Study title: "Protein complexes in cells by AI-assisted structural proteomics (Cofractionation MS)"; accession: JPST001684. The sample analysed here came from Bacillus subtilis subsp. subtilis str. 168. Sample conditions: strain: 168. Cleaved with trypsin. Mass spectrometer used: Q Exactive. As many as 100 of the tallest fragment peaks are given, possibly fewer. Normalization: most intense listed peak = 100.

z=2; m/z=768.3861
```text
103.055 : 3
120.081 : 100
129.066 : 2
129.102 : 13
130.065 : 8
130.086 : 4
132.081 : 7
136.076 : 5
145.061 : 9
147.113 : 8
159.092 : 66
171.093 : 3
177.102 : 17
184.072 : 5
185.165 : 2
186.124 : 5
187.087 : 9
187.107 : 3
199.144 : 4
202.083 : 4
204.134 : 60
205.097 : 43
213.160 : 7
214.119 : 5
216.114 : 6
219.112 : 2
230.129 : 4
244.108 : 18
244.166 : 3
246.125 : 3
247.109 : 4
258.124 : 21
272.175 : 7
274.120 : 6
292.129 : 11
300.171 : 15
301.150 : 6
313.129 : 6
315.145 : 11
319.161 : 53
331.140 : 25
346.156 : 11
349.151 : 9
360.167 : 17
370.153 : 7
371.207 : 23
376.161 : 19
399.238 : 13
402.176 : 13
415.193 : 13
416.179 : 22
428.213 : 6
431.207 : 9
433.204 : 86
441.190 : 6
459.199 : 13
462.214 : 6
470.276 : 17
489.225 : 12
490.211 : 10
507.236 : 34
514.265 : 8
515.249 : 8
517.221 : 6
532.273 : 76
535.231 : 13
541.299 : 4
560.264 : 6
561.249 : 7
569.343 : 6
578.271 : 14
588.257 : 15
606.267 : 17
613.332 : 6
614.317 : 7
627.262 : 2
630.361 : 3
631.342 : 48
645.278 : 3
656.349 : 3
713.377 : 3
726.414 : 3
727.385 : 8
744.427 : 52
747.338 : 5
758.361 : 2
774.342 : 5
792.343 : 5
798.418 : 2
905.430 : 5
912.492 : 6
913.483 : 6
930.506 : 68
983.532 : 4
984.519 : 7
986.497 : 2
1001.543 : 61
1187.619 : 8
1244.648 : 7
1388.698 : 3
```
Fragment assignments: y1 +K (147.113) | y2 +G (204.134) | y3 +N[Deamidated] (319.161) | y4 +N (433.204) | y5 +V (532.273) | y6 +V (631.342) | y7 +L (744.427) | y8 +W (930.506) | y9 +A (1001.543) | y10 +W (1187.619) | y11 +G (1244.648) | y13 +GS (1388.698) | b2 +FG (205.097) | b3 +S (292.129) | b4 +G (349.151) | b5 +W (535.231) | b6 +A (606.267) | b7 +W (792.343) | b8 +L (905.430) | y1-H2O (129.102) | y1-NH3 (130.086) | y2-H2O (186.124) | y2-NH3 (187.107) | y3-H2O (301.150) | y4-H2O (415.193) | y4-NH3 (416.179) | y5-NH3 (515.249) | y6-NH3 (614.317) | y8-NH3 (913.483) | y9-NH3 (984.519) | b2-H2O (187.087) | b3-H2O (274.120) | b4-H2O (331.140) | b5-H2O (517.221) | b6-H2O (588.257) | b7-H2O (774.342) | b9-H2O (986.497) | a2 (177.102) | a5 (507.236) | a6 (578.271) | internal GS (145.061) | internal GSG-H2O (184.072) | internal LV-CO (185.165) | internal VV (199.144) | internal GSG (202.083) | internal LV (213.160) | internal VN (214.119) | internal GW-CO (216.114) | internal WA-CO (230.129) | internal GW (244.108) | internal WA (258.124) | internal WL-CO (272.175) | internal WL (300.171) | internal GWA (315.145) | internal AWL (371.207) | internal WLV (399.238) | internal SGWA (402.176) | internal VVNN[Deamidated] (428.213) | internal AWLV (470.276) | imm(F) (120.081) | imm(W) (159.092)
Proposed peptide: FGSGWAWLVVNN[Deamidated]GK
Estimated probability: 0.99
PTMs: deamidation on N12
Molecular formula: C73H102N18O19
Monoisotopic mass: 1534.7569 Da
Precursor error: +0.5 ppm
Explained intensity: 84%
From protein: Superoxide dismutase [Mn] (sodA, P54375)
Observed mass: 1534.758 Da
Order not fixed by the main ion series: none